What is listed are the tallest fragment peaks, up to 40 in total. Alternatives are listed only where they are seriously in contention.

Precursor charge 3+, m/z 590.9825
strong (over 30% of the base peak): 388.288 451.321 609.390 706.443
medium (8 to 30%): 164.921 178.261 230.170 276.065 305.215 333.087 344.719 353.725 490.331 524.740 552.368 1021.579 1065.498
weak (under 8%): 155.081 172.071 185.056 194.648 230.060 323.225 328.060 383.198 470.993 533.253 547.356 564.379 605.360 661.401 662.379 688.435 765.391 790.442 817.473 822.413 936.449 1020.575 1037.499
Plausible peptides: {"C[Carbamidomethyl]DGK[TMTpro]GNEPGTK[TMTpro]": "99%"}
Modifications: carbamidomethylation on C1, a TMTpro tag on K4 and a TMTpro tag on K11 | Elemental formula: C61[13C]14H125N17[15N]4O25S | Mass error: +1.7 ppm | Intensity explained: 73% | Bond coverage: 9 of 10 | Protein match: DnaJ homolog subfamily A member 3, mitochondrial (Dnaja3, Q99M87) | Organism: Mus musculus
Peak labels:
mz,ion
155.081,internal-PG
172.071,internal-GN
276.065,b2
305.215,cleaved tag
333.087,b3
344.719,y4-H2O²⁺
353.725,y4²⁺
383.198,b4²⁺
451.321,y1
490.331,internal-GK[TMTpro]
524.740,b7-NH3²⁺
533.253,b7²⁺
547.356,internal-GK[TMTpro]G
552.368,y2
605.360,internal-DGK[TMTpro]
609.390,y3
661.401,internal-GK[TMTpro]GN
662.379,internal-DGK[TMTpro]G
688.435,y4-H2O
706.443,y4
765.391,b4
817.473,y5-H2O
822.413,b5
936.449,b6
1037.499,a7
1065.498,b7

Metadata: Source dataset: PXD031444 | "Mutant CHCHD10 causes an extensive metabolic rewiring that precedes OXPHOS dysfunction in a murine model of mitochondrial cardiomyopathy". The analysed material came from Mus musculus. Conditions of this sample: material: heart. Proteins were subjected to digestion with trypsin. Instrument used: Orbitrap Fusion Lumos. Fragmentation used: HCD.